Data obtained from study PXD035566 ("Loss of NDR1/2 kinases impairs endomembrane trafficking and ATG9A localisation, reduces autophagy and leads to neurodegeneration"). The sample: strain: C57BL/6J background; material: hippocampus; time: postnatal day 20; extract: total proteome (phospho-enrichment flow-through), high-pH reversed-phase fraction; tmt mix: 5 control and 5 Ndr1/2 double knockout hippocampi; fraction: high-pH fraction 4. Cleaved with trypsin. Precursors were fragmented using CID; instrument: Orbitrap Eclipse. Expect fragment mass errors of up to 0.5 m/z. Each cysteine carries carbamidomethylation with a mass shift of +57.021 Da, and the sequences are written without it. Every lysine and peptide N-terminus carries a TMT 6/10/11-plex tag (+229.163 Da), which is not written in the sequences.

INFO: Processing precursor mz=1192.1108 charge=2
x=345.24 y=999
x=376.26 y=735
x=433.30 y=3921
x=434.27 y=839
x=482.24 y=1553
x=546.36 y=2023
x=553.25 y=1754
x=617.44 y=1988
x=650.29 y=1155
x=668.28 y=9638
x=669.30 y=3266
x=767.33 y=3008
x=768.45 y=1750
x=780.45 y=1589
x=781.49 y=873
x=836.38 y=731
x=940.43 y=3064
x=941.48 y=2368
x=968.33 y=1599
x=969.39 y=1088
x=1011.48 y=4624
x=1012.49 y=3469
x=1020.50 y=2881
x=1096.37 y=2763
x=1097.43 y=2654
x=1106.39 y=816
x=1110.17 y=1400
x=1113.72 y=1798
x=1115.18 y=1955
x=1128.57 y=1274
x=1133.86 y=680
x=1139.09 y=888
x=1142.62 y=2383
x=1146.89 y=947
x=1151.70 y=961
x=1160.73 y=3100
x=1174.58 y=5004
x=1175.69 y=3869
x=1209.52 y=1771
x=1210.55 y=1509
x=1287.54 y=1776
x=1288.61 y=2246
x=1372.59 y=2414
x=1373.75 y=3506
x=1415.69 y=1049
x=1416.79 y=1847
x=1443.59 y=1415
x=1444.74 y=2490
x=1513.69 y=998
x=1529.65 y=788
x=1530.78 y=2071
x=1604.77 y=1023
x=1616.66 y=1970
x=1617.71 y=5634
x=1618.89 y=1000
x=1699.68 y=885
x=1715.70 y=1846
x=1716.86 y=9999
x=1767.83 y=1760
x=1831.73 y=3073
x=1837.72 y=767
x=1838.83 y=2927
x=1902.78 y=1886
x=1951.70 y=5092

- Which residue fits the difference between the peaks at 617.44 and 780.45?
  Difference 163.01, in line with tyrosine (Y) (residue mass 163.06).

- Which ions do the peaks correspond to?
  {"b1": 345.24, "y1": 376.26, "y2": 433.30, "y2 M+1": 434.27, "b2": 482.24, "y3": 546.36, "b3": 553.25, "y4": 617.44, "b4-H2O": 650.29, "b4": 668.28, "b4 M+1": 669.30, "b5": 767.33, "b5 M+1": 768.45, "y5": 780.45, "y5 M+1": 781.49, "b6-H2O": 836.38, "y6": 940.43, "b7": 968.33, "b7 M+1": 969.39, "y7": 1011.48, "y7 M+1": 1012.49, "y16^2": 1020.50, "b8": 1096.37, "y8": 1174.58, "y8 M+1": 1175.69, "b9": 1209.52, "b9 M+1": 1210.55, "y9": 1287.54, "b10": 1372.59, "y10": 1415.69, "b11": 1443.59, "y11": 1529.65, "y12": 1616.66, "y13": 1715.70, "b14": 1837.72}

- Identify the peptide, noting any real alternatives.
  DHADVSNQLYACYAIGK
Assignment confidence: very high, 99%
Not ruled out: none

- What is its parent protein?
  V-type proton ATPase subunit B, brain isoform (Atp6v1b2, P62814), residues 414 to 430.

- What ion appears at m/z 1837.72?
  That's b14 at m/z 1837.72, in other words the first 14 residues (DHADVSNQLYACYA), charge 1+.

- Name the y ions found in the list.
  y1, y2, y3, y4, y5, y6, y7, y8, y9, y10, y11, y12, y13 and y16.

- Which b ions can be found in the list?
  b1, b2, b3, b4, b5, b7, b8, b9, b10, b11 and b14.